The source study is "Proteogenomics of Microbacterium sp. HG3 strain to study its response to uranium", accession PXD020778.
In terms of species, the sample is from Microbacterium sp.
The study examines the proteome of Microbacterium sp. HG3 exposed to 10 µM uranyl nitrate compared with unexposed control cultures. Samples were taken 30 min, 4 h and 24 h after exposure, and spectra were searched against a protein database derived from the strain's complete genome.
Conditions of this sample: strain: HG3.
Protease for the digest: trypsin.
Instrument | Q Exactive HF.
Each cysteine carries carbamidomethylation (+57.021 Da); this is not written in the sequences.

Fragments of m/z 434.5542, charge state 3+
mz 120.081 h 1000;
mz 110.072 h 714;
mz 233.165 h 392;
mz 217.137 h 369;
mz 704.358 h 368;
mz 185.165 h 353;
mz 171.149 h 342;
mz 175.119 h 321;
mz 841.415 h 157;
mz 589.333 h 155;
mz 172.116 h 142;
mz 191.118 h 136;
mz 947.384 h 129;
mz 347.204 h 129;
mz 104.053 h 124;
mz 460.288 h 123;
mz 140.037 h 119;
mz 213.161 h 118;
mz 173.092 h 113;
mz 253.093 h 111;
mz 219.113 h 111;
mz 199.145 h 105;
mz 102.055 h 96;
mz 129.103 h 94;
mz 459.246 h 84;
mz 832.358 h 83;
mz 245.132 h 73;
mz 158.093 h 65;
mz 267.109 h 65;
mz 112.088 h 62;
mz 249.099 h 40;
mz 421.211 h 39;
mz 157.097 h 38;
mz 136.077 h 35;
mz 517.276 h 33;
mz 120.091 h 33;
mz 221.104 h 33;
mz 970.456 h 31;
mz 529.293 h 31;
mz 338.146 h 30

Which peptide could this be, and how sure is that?
1. LFAEHDEITAR (99%)

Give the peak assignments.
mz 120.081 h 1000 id imm F;
mz 110.072 h 714 id imm H;
mz 233.165 h 392 id a2;
mz 217.137 h 369 id unassigned;
mz 704.358 h 368 id y6;
mz 185.165 h 353 id unassigned;
mz 171.149 h 342 id unassigned;
mz 175.119 h 321 id y1;
mz 841.415 h 157 id y7;
mz 589.333 h 155 id y5;
mz 172.116 h 142 id unassigned;
mz 191.118 h 136 id int(FA-CO);
mz 947.384 h 129 id unassigned;
mz 347.204 h 129 id y3;
mz 104.053 h 124 id unassigned;
mz 460.288 h 123 id y4;
mz 140.037 h 119 id unassigned;
mz 213.161 h 118 id unassigned;
mz 173.092 h 113 id int(TA);
mz 253.093 h 111 id int(HD);
mz 219.113 h 111 id int(FA);
mz 199.145 h 105 id unassigned;
mz 102.055 h 96 id imm E;
mz 129.103 h 94 id unassigned;
mz 459.246 h 84 id unassigned;
mz 832.358 h 83 id unassigned;
mz 245.132 h 73 id unassigned;
mz 158.093 h 65 id y1-NH3;
mz 267.109 h 65 id int(EH);
mz 112.088 h 62 id imm R-NH3;
mz 249.099 h 40 id int(EH-H2O);
mz 421.211 h 39 id y7²⁺;
mz 157.097 h 38 id unassigned;
mz 136.077 h 35 id unassigned;
mz 517.276 h 33 id unassigned;
mz 120.091 h 33 id unassigned;
mz 221.104 h 33 id unassigned;
mz 970.456 h 31 id y8;
mz 529.293 h 31 id unassigned;
mz 338.146 h 30 id int(AEH)